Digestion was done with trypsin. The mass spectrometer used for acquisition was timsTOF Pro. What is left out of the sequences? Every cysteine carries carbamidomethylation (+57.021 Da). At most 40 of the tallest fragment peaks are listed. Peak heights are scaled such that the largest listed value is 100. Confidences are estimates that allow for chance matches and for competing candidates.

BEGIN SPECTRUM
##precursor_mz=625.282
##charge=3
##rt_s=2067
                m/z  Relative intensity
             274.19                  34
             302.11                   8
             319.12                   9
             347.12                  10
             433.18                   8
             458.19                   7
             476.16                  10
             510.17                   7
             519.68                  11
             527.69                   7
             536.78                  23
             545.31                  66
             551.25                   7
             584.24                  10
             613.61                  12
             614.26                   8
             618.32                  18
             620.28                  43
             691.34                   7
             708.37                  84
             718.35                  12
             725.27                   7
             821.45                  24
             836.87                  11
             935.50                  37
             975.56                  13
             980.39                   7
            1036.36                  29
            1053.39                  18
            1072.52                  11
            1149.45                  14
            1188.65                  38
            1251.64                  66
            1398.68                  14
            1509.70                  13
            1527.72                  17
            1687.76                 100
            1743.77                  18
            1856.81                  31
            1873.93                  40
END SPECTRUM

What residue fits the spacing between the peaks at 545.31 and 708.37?
Delta = 163.06; match: tyrosine (Y) (residue mass 163.06).

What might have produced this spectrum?
WCEYYHNIYGVDVR
Certainty: very strong
Next best: nothing close

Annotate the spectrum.
274.19 y(2) | 545.31 y(5) | 708.37 y(6) | 821.45 y(7) | 935.50 y(8) | 536.78 y(9)++ | 618.32 y(10)++ | 1398.68 y(11) | 1527.72 y(12) | 1687.76 y(13) | 347.12 b(2) | 476.16 b(3) | 1053.39 b(7) | 691.34 y(6)-NH3 | 1509.70 y(12)-H2O | 1036.36 b(7)-NH3 | 1149.45 b(8)-NH3 | 319.12 a(2)

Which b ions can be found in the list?
b2, b3 and b7.

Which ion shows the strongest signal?
The peak at m/z 1687.76 is assigned to y(13), which represents the last 13 residues (CEYYHNIYGVDVR), charge 1+.

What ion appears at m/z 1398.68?
The peak at m/z 1398.68 is y(11): the last 11 residues (YYHNIYGVDVR), charge 1+.

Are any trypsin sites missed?
No, none.